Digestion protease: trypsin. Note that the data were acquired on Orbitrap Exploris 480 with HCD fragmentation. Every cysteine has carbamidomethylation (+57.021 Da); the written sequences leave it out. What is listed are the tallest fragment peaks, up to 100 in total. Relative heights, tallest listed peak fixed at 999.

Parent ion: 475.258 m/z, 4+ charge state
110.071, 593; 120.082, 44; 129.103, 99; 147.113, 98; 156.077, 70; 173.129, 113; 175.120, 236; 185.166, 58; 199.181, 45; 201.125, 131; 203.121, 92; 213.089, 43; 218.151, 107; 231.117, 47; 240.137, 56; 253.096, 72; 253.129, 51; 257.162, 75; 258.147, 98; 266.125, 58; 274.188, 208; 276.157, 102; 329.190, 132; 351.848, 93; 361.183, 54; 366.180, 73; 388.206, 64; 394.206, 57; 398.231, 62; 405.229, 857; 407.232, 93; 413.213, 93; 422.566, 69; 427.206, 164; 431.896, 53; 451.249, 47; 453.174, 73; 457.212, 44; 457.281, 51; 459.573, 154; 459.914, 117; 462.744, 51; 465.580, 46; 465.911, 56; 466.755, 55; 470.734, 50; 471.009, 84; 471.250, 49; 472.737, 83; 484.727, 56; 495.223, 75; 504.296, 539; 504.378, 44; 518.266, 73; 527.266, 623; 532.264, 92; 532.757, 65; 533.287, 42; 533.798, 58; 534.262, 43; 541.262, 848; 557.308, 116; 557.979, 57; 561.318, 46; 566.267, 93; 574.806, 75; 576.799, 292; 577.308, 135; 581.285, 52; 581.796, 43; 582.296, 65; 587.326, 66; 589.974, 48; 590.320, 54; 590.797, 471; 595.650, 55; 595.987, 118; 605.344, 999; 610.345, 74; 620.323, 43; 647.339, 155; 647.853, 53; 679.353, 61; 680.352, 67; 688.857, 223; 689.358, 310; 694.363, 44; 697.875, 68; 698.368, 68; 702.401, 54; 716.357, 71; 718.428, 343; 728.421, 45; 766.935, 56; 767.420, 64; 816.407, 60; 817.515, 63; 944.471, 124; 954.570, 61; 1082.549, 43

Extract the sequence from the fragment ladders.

Precursor neutral mass is 1897.003 Da (m/z 475.258, charge state 4+).

With water plus a proton (19.018) as the starting point, the y ladder from the C-terminus reads:
y1 175.120: +156.102 = R
y2 274.188: +99.068 = V
y3 405.229: +131.041 = M
y4 504.296: +99.067 = V
y5 605.344: +101.048 = T
y6 718.428: +113.084 = L/I
y7 817.515: +99.087 = V
y8 954.570: +137.055 = H
The gap from the last y ion to the whole peptide (MH+) is 943.44, which corresponds to residues left unassigned

With a proton (1.007) as the starting point, the b ladder from the N-terminus reads:
b(n) 366.180: +365.173 = residues left unassigned
b(n) 495.223: +129.043 = E
b(n) 566.267: +71.044 = A
b(n) 679.353: +113.086 = L/I
b(n) 816.407: +137.054 = H
b(n) 944.471: +128.064 = Q

These singly charged ions give only part of the sequence: [gap 365.173]EALHQHVLTVMVR. Mass does not tell L from I, so L stands for either.

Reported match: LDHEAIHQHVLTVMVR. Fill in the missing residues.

365.173 Da is LDH, whose residues add up to 365.170.
The peptide's calculated mass is 1896.999 Da.

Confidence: 99%
Peaks accounted for: 110.071: immonium H; 175.120: y(1); 201.125: a(2); 203.121: y(3)^2; 231.117: int. VM; 253.096: int. DH; 257.162: y(2)-17; 266.125: int. HQ; 274.188: y(2); 361.183: b(9)^3; 366.180: b(3); 388.206: y(3)-17; 394.206: b(10)^3; 405.229: y(3); 407.232: y(10)^3; 431.896: b(11)^3; 453.174: int. DHEA; 465.580: b(12)^3; 465.911: b(12)^3+i; 471.009: prec-17^4; 472.737: b(8)^2; 495.223: b(4); 504.296: y(4); 532.264: b(9)-18^2; 532.757: b(9)-17^2; 533.287: y(9)-17^2; 541.262: b(9)^2; 557.308: y(14)^3; 566.267: b(5); 581.796: b(10)-18^2; 582.296: b(10)-17^2; 587.326: y(5)-18; 590.797: b(10)^2; 595.650: y(15)^3; 605.344: y(5); 610.345: y(10)^2; 647.339: b(11)^2; 679.353: b(6); 688.857: b(12)-18^2; 689.358: b(12)-17^2; 697.875: b(12)^2; 702.401: y(12)^2; 718.428: y(6); 766.935: y(13)^2; 816.407: b(7); 817.515: y(7); 944.471: b(8); 954.570: y(8)